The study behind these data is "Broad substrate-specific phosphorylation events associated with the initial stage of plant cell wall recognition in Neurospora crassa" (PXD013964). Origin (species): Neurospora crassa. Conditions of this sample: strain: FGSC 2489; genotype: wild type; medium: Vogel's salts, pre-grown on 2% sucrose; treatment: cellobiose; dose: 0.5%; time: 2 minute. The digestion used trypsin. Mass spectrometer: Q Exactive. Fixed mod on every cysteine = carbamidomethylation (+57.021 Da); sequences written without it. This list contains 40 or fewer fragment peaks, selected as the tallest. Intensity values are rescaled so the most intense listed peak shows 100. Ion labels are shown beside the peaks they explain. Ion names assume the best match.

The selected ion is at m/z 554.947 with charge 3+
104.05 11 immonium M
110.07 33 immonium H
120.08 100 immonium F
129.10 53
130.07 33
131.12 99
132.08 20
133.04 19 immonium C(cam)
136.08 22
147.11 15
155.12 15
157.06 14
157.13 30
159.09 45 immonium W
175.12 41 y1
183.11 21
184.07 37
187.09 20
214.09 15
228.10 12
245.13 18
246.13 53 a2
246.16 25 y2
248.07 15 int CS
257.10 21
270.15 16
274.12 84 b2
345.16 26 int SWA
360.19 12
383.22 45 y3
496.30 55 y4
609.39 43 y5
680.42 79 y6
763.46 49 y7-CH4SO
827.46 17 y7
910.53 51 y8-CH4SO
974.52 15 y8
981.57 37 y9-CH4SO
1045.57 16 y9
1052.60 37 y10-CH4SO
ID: LCSWAAFM[Oxidation]ALLHAR
Confidence: almost certain
PTMs: oxidation on M8; Backbone bonds with an ion: 10 of 13; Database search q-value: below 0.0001; Source protein: Vacuolar aspartyl aminopeptidase Lap4 (NCU04192, Q1K7D9); Neutral mass: 1661.819 Da; Stretches of unproven order: L1-C2, S3-A5